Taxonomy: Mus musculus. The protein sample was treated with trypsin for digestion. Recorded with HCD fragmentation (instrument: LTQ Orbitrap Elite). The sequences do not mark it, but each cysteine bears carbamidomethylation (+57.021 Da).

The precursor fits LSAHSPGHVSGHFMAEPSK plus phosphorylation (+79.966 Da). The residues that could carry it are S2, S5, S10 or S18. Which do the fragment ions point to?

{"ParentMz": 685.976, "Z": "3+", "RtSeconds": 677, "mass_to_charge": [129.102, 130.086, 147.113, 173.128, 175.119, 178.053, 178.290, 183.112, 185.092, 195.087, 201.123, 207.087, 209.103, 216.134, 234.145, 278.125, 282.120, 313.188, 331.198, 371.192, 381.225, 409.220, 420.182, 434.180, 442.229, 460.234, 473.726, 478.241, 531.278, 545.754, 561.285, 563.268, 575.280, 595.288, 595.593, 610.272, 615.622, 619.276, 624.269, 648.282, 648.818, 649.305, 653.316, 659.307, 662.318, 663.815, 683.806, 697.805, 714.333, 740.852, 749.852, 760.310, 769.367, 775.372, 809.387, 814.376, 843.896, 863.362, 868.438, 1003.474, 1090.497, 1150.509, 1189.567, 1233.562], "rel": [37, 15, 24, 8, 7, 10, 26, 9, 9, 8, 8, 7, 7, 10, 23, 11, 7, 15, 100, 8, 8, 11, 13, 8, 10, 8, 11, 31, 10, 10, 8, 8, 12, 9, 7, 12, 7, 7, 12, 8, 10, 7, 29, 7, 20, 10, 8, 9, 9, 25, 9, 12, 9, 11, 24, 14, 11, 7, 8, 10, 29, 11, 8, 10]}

S5 bears the modification, and the peptide is LSAHS[+79.9663]PGHVSGHFMAEPSK. Agreement with b2+ at 201.123 and b4+ at 409.220 is found for S5 but not for S2. The ion evidence from y10++ at 545.754, y14++ at 740.852 and y10+ at 1090.497 matches a modified S5 and not a modification on S10. What is seen for y3+ at 331.198, y14++ at 740.852 and y10+ at 1090.497 fits S5 and does not fit S18.

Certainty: secure, 99%
Annotated peaks: 129.102 y1-H2O+, 130.086 y1-NH3+, 147.113 y1+, 173.128 a2+, 183.112 b2-H2O+, 185.092 int. PS, 195.087 int. GH, 201.123 b2+, 209.103 int. AH, 216.134 y2-H2O+, 234.145 y2+, 282.120 int. SGH, 313.188 y3-H2O+, 331.198 y3+, 381.225 a4+, 409.220 b4+, 434.180 b8++, 442.229 y4-H2O+, 473.726 y8++, 478.241 b5-H3PO4+, 531.278 y5+, 545.754 y10++, 575.280 b12-H3PO4++, 595.288 y11++, 595.593 y16+++, 624.269 b12++, 648.282 y18+++, 648.818 b13-H3PO4++, 653.316 p-H3PO4+++, 662.318 y6+, 663.815 y12++, 697.805 b13++, 714.333 b14-H3PO4++, 740.852 y14++, 749.852 b15-H3PO4++, 769.367 b8-H3PO4+, 809.387 y7+, 814.376 b16-H3PO4++, 843.896 y16-H3PO4++, 863.362 b16++, 868.438 b9-H3PO4+, 1003.474 y9+, 1090.497 y10+, 1189.567 y11+